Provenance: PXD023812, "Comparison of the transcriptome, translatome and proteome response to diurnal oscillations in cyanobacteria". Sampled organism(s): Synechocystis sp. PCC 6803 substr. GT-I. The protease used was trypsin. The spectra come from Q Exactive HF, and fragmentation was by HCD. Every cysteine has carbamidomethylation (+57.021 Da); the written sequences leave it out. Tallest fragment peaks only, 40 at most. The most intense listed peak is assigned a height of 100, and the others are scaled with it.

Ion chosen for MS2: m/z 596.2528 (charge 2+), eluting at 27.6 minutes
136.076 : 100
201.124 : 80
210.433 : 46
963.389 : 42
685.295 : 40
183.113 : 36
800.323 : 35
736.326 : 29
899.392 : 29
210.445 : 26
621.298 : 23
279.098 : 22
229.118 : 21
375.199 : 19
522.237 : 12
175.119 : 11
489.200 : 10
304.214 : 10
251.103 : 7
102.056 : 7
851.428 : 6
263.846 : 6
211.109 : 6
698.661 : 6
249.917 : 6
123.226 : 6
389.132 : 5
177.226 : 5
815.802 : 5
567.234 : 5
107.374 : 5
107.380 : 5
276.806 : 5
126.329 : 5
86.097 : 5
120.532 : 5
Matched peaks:
175.119,y1
375.199,y3
522.237,y4
685.295,y5
800.323,y6
963.389,y7
229.118,b2
621.298,y5-CH4SO
736.326,y6-CH4SO
899.392,y7-CH4SO
211.109,b2-H2O
489.200,b4-H2O
102.056,a1
201.124,a2
251.103,int YD-CO
279.098,int YD
136.076,immonium Y
Potential peptides:
1. EVYDYM(+15.99)AER (99%)
PTMs: oxidation on M6
Formula: C51H74N12O19S
Monoisotopic mass: 1190.4914 Da
Precursor mass error: -0.3 ppm
Matched intensity: 71%
Bonds covered: 6 of 8
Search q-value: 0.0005
Protein match: Slr1470 protein (slr1470, P74154)
Location: 108-116
Species: Synechocystis sp.
Residues the ladder does not order: E1-V2, A7-E8